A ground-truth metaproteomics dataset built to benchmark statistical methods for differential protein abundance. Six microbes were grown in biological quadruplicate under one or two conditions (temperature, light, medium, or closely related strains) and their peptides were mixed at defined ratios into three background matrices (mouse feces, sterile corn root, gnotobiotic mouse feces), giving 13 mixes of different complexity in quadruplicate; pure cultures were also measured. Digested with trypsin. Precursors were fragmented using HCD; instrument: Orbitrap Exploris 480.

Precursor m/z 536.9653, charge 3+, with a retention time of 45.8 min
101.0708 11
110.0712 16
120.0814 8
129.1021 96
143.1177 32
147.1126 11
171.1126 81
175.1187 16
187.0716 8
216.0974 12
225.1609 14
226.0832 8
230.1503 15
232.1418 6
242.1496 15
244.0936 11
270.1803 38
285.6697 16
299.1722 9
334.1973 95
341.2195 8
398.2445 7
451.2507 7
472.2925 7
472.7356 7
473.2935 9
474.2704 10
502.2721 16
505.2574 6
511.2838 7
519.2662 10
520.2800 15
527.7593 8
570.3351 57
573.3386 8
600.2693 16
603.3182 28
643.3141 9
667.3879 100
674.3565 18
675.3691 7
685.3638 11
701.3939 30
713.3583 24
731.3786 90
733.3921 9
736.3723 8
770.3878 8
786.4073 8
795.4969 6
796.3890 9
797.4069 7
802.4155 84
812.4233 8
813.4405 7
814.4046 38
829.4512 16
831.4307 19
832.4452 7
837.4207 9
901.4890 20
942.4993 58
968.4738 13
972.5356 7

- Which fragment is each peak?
  175.1187: y1
232.1418: y2
570.3351: y6
285.6697: y6++
667.3879: y7
334.1973: y7++
398.2445: y8++
600.2693: b5
713.3583: b6
814.4046: b7
942.4993: b8
520.2800: b9++
796.3890: b7-H2O
685.3638: a6
786.4073: a7
242.1496: int. GAL
299.1722: int. GALG
101.0708: immonium Q

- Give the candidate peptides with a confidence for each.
  ERDAQLTKPPGALGR - 99%
Further peaks fit a co-eluting peptide: VAVAGATGNVGR (2+, m/z 536.30): b2 171.1126, b3 270.1803, b4 341.2195, y5 502.2721, y6 603.3182, y7 674.3565, y8 731.3786, y9 802.4155, y10 901.4890